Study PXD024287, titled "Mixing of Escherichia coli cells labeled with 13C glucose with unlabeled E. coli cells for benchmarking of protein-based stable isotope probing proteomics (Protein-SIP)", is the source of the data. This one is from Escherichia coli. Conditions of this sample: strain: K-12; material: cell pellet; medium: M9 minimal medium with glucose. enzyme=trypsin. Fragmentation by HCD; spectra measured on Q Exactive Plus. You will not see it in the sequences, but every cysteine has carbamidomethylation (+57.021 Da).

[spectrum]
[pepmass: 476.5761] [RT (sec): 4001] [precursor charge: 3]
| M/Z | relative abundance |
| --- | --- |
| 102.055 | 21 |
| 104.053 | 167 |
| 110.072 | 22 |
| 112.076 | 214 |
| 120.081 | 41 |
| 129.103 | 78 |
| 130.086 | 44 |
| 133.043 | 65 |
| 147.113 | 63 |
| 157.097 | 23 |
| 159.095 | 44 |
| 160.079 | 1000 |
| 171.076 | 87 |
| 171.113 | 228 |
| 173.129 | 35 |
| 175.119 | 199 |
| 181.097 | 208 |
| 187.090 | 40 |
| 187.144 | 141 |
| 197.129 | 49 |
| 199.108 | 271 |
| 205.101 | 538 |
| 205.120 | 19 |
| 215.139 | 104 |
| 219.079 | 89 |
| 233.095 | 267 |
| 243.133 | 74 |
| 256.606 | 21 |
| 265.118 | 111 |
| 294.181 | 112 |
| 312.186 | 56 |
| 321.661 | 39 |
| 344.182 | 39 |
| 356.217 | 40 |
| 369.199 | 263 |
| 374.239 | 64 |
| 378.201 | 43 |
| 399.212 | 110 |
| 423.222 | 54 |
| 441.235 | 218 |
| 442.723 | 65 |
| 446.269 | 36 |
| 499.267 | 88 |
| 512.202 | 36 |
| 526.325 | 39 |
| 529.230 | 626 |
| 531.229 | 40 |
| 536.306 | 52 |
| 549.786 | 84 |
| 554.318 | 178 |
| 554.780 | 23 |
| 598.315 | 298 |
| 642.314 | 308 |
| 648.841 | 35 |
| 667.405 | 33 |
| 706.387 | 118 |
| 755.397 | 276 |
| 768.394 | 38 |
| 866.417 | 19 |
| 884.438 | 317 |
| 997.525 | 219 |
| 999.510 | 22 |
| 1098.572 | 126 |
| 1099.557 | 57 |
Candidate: MTPTIELICGHR
ID confidence: near certain
Modified residues: only the fixed ones
Calculated mass: 1426.7061 Da
Explained intensity: 71%
Backbone bonds with an ion: 10 of 11
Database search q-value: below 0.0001
Organism: Escherichia coli
Observed mass: 1426.706 Da
Residues whose order the peaks leave open: G10-H11
Marked peaks: 102.055 is immonium E, 104.053 is immonium M, 110.072 is immonium H, 133.043 is immonium C(cam), 171.113 is TP-CO internal, 175.119 is y1, 181.097 is TP-H2O internal, 187.144 is TI-CO internal, 197.129 is TI-H2O internal, 199.108 is TP internal, 205.101 is a2, 215.139 is TI internal, 233.095 is b2, 243.133 is IE internal, 256.606 is y4-NH3++, 265.118 is y4++, 321.661 is y5++, 344.182 is TIE internal, 356.217 is IEL internal, 369.199 is y3, 378.201 is y6++, 399.212 is y10+++, 441.235 is PTIE internal, 442.723 is y7++, 499.267 is y8++, 512.202 is y4-NH3, 529.230 is y4, 549.786 is y9++, 554.318 is PTIEL internal, 598.315 is y10++, 642.314 is y5, 648.841 is y11++, 667.405 is PTIELI internal, 755.397 is y6, 768.394 is b7-H2O, 884.438 is y7, 997.525 is y8, 1098.572 is y9